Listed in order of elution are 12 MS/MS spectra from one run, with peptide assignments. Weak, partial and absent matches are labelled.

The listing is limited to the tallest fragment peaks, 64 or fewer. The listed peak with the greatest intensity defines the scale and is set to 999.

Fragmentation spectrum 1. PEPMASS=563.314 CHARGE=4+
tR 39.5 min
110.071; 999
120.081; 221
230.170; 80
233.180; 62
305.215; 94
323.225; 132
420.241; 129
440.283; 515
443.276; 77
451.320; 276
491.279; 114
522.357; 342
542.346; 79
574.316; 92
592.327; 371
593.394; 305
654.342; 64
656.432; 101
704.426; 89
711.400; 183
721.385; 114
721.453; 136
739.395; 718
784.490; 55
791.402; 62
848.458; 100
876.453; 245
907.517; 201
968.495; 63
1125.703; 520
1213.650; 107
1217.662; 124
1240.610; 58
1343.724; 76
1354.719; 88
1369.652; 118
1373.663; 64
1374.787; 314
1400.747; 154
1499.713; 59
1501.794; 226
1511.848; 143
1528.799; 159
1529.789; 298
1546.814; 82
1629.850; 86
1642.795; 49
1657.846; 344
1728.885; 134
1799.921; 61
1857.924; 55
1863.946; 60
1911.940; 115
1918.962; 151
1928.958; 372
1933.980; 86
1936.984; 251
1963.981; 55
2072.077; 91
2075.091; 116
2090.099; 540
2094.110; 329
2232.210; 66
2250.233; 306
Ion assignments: -
Likeliest peptide: no confident match

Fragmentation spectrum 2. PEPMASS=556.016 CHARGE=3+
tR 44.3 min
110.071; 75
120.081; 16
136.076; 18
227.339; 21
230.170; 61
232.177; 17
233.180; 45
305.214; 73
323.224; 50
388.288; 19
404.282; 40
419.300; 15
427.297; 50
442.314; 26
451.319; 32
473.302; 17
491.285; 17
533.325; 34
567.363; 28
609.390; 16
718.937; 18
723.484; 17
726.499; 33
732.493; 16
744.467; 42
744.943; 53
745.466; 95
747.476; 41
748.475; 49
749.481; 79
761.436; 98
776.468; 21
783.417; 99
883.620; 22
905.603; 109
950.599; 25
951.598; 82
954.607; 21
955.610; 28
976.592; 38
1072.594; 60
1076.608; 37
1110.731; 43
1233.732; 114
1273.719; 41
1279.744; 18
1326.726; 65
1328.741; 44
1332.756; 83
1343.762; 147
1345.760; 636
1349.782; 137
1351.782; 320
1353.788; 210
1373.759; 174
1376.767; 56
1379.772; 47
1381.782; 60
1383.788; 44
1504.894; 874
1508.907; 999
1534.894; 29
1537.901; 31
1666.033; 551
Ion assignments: -
Likeliest peptide: unknown

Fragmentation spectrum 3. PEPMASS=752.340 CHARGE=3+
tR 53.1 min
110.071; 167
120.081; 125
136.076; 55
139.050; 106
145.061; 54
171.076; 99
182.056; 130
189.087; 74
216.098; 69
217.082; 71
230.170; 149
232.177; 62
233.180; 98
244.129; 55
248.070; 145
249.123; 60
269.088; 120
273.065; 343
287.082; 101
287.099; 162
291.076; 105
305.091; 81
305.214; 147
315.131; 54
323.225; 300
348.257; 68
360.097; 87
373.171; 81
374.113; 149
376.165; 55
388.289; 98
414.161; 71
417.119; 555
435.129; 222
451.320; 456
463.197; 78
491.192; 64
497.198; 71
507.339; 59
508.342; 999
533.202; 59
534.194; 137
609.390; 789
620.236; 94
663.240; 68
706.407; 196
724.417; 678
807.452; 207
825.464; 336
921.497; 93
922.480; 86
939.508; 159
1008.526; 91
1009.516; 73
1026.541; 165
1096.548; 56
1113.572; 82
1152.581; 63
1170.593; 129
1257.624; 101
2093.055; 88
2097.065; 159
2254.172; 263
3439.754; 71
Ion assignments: -
Likeliest peptide: not identified

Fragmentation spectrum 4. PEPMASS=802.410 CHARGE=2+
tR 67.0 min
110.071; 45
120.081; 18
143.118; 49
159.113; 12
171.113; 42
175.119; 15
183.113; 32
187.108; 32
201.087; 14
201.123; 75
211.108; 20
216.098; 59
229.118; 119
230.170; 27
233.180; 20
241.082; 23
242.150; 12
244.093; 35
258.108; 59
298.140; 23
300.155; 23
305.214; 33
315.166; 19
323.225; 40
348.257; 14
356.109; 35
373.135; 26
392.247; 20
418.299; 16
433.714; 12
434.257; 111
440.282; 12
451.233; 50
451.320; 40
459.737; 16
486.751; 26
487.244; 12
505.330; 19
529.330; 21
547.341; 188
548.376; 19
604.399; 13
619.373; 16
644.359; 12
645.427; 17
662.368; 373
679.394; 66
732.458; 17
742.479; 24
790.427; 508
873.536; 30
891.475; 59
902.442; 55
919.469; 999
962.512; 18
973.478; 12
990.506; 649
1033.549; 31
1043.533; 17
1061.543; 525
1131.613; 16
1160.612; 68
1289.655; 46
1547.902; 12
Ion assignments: -
Likeliest peptide: unassigned

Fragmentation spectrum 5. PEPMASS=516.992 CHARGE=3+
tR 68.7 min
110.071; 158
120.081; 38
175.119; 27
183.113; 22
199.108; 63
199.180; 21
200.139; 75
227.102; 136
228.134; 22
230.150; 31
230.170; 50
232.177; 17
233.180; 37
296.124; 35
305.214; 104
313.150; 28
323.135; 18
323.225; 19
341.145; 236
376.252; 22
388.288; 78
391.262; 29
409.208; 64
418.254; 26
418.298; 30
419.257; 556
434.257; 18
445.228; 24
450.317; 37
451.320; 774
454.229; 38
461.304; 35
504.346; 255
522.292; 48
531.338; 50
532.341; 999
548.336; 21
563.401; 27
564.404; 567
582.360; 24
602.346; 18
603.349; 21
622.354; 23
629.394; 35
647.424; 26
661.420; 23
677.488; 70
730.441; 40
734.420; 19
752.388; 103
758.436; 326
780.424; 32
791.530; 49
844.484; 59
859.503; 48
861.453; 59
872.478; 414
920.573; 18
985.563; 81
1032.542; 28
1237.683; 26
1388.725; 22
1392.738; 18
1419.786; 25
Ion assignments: 451.320: y1; 564.404: y2; 677.488: y3; 791.530: y4; 376.252: b1; 758.436: b5; 872.478: b6; 985.563: b7; 730.441: a5; 844.484: a6; 305.214: whole tag
Likeliest peptide: (+304.21)-AVPEGNLLK(+304.21)
Confidence in the match: 70%
Other contenders: (+304.21)-AVPGENLLK(+304.21) (5%); other (25%)
These differ by one swap of neighbours.

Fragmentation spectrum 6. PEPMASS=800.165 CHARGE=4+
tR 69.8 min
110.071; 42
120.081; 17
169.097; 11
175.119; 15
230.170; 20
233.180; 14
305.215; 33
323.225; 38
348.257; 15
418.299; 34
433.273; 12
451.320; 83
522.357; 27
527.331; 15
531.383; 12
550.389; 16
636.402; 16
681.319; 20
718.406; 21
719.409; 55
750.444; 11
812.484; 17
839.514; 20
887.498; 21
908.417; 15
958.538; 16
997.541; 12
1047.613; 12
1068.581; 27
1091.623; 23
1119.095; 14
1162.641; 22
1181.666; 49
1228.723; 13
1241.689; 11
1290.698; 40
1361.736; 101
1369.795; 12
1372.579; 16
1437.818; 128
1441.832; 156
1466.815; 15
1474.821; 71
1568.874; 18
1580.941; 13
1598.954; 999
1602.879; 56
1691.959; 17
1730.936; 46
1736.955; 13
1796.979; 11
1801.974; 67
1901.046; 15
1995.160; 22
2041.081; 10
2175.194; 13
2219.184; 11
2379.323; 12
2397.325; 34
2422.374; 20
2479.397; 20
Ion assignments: -
Likeliest peptide: not identified
Several fragments fit a peptide of similar m/z: (+304.21)-ILAQAAAEGVPVR [z=2] - 175.119: y1; 527.331: y5; 531.383: b2; 997.541: y10; 1068.581: y11; 1181.666: y12; 1228.723: b10

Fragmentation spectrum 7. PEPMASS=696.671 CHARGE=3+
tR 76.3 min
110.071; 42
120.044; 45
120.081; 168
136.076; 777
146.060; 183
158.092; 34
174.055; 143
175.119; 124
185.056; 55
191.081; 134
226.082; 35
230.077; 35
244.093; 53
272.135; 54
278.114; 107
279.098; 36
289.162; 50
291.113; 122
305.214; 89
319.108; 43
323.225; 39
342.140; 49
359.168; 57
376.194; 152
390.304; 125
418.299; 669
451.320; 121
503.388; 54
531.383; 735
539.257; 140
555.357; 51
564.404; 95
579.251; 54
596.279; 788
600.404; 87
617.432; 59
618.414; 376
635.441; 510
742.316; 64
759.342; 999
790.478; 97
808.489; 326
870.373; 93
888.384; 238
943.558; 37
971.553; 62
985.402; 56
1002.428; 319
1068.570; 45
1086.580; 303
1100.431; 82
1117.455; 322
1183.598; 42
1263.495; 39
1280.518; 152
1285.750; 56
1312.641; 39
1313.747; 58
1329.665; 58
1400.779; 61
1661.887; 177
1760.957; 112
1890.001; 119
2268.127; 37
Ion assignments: -
Likeliest peptide: unknown

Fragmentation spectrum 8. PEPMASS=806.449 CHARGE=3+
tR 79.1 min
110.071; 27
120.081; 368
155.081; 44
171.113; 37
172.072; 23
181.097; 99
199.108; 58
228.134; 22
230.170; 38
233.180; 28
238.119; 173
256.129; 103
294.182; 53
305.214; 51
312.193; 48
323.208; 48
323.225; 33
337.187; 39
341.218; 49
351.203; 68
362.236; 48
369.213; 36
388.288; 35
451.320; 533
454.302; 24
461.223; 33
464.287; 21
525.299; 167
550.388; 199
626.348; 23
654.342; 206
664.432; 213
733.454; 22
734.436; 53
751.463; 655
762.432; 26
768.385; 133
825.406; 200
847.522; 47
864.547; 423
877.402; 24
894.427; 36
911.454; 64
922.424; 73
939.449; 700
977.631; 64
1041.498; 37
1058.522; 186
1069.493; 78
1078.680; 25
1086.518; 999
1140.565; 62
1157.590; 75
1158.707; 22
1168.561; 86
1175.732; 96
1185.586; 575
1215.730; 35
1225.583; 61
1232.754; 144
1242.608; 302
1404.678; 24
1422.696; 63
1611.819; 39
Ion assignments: -
Likeliest peptide: not identified

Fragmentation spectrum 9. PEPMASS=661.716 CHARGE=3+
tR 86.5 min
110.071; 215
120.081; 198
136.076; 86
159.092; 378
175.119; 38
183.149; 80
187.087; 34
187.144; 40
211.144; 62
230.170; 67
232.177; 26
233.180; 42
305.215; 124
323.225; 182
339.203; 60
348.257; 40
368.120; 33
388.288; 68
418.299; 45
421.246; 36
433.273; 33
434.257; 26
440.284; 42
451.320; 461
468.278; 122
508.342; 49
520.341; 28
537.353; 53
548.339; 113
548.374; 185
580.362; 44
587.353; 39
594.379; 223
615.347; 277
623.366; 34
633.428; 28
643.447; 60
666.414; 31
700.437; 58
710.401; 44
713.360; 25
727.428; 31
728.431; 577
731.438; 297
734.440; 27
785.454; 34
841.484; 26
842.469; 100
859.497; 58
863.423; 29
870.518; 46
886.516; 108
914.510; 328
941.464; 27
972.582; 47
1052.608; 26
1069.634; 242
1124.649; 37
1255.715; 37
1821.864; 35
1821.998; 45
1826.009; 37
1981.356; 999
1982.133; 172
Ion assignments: -
Likeliest peptide: no confident match

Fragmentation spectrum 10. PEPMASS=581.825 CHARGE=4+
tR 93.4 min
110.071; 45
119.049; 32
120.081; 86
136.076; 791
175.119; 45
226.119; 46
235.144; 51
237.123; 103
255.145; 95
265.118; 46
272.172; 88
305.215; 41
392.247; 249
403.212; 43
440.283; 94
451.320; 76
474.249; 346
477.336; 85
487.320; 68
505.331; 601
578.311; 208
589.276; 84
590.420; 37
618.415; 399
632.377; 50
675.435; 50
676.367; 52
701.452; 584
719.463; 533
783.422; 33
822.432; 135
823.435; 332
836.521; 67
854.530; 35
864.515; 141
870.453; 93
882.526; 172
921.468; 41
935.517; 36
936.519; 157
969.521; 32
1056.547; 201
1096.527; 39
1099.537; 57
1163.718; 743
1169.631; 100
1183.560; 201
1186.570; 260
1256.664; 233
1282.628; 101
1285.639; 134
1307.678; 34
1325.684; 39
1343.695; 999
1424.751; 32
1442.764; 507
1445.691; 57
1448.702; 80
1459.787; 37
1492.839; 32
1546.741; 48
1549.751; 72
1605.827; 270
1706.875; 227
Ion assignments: -
Likeliest peptide: unknown

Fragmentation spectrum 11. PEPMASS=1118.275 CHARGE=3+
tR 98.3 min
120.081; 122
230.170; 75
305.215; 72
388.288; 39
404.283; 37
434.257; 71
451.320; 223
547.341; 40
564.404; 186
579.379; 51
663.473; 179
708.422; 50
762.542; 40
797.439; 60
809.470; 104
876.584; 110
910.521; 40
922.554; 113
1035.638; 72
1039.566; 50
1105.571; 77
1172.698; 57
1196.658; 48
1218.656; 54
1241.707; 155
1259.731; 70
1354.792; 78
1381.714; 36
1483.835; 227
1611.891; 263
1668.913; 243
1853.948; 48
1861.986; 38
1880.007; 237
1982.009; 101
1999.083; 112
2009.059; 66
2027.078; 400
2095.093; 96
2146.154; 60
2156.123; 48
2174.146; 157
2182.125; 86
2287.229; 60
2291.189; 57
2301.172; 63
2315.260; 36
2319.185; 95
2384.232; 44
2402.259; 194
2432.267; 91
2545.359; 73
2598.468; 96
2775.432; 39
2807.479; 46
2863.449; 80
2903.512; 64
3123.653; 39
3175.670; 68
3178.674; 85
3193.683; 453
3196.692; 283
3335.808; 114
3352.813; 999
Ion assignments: -
Likeliest peptide: unassigned

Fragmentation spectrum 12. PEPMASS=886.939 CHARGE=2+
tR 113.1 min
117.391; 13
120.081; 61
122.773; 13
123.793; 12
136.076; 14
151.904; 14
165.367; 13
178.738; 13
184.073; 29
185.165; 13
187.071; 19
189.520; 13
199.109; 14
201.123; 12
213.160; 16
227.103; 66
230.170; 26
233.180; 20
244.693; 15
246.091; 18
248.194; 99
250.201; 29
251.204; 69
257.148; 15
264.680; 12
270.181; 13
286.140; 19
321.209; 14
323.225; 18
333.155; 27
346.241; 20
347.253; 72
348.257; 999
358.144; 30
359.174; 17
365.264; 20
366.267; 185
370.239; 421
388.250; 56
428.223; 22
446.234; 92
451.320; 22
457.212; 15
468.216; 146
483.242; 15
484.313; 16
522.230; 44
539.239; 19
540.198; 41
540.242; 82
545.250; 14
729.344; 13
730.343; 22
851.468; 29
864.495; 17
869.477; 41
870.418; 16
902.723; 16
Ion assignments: -
Likeliest peptide: not identified

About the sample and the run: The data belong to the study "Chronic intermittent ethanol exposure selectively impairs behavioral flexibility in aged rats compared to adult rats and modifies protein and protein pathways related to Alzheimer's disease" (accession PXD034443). Sample: Rattus norvegicus. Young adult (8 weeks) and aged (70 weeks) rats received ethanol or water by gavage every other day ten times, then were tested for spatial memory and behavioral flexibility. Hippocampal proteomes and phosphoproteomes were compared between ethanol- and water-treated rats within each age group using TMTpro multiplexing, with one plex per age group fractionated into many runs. Sample details: material: hippocampus; time: aged (70 weeks old at start); tmt mix: ethanol gavage and water gavage rats; fraction: 8. The protease used was trypsin. Spectrometer: Q Exactive HF.